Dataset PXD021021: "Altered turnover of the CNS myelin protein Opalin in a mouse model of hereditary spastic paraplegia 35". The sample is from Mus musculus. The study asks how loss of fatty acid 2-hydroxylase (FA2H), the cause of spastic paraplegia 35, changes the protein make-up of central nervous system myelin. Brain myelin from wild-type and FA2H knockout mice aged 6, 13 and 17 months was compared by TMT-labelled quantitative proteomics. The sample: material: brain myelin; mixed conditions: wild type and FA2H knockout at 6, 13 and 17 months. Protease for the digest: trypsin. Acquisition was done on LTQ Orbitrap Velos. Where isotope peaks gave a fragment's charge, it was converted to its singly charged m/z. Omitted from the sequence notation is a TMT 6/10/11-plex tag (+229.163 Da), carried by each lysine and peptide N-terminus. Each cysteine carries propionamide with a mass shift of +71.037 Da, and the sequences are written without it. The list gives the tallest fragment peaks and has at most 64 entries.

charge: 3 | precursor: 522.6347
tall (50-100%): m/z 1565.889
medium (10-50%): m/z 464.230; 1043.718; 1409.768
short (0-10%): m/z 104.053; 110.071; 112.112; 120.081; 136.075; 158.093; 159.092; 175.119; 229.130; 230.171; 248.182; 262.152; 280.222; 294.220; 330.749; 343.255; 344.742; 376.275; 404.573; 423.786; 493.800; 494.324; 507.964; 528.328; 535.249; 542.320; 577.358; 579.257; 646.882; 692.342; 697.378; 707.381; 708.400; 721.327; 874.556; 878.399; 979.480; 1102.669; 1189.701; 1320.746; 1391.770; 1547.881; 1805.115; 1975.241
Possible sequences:
1) KTWLDSMAR, 0.99
Molecular formula: C64[13C]8H118N16[15N]2O18S
Calculated mass: 1564.8801 Da
Explained intensity: 62%
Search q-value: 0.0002
Observed mass: 1564.882 Da
What each peak is:
imm(M)	104.053
y1-NH3	158.093
imm(W)	159.092
y1	175.119
y2-NH3	229.130
whole tag	230.171
b1^2	294.220
b2^2	344.742
y4	464.230
b4^2	494.324
y5	579.257
y6	692.342
b3	874.556
b5	1102.669
b6	1189.701
b7	1320.746
b8	1391.770
p	1565.889